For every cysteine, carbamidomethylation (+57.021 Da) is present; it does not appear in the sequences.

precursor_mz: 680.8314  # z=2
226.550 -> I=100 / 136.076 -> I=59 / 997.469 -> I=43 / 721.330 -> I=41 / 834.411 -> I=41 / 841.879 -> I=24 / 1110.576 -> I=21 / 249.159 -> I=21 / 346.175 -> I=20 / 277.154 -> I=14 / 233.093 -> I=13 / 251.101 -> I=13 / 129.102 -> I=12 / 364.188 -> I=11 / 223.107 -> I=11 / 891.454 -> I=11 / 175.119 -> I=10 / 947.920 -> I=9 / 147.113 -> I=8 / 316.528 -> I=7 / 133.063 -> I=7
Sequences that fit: {"YSLYLTCTSPR": "very strong"}
Modifications: only the fixed ones
Formula: C60H93N15O19S
Precursor error: -0.8 ppm
Matched intensity: 64%
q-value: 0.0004
From protein: Uncharacterized protein (FOMPIDRAFT_1047580, S8EE71)
Protein positions: 658-668
Peak assignments:
immonium Y	136.076
y8	997.469
y6	721.330
y7	834.411
y9	1110.576
internal-LY-28	249.159
b3-18	346.175
internal-LY	277.154
b2-18	233.093
b2	251.101
b3	364.188
a2	223.107
y1	175.119

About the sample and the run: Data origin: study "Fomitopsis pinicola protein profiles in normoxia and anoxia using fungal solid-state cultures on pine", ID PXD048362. The sample derives from Fomitopsis pinicola. Peptides were produced with trypsin as the protease. What were the spectra measured on? Orbitrap Exploris 480.